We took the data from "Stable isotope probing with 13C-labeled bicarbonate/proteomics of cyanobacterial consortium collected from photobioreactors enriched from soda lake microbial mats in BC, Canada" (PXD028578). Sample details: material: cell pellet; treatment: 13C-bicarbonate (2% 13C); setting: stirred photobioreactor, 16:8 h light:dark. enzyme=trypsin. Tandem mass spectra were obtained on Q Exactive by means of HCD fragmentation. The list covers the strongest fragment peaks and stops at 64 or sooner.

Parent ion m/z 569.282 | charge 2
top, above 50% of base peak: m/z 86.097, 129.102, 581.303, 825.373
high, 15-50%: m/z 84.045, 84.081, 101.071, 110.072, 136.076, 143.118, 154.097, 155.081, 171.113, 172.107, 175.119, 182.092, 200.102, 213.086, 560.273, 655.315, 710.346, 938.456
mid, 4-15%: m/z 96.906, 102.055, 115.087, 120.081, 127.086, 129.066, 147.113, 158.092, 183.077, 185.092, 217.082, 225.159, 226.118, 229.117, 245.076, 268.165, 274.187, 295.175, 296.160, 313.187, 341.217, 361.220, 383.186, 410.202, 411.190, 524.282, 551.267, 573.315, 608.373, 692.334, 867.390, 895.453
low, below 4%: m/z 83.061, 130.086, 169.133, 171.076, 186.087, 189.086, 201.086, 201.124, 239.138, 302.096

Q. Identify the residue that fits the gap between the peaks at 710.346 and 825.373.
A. Between the peaks lies a gap of 115.027, matching aspartate (D), for which the residue mass is 115.027.

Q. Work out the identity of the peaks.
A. 175.119 y1 +R, 274.187 y2 +V, 361.220 y3 +S, 524.282 y4 +Y, 581.303 y5 +G, 710.346 y6 +E, 825.373 y7 +D, 938.456 y8 +I, 200.102 b2 +QA, 313.187 b3 +I, 158.092 y1-NH3, 692.334 y6-H2O, 182.092 b2-H2O, 183.077 b2-NH3, 295.175 b3-H2O, 296.160 b3-NH3, 410.202 b4-H2O, 411.190 b4-NH3, 101.071 a1, 172.107 a2, 560.273 precursor-H2O^2+, 201.124 internal ID-CO, 217.082 internal DE-CO, 229.117 internal ID, 245.076 internal DE, 302.096 internal DEG, 84.045 imm E-H2O, 86.097 imm L/I, 102.055 imm E, 136.076 imm Y

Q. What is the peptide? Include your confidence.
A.
1) QAIDEGYSVR	near certain, 99%

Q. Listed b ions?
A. b2 and b3.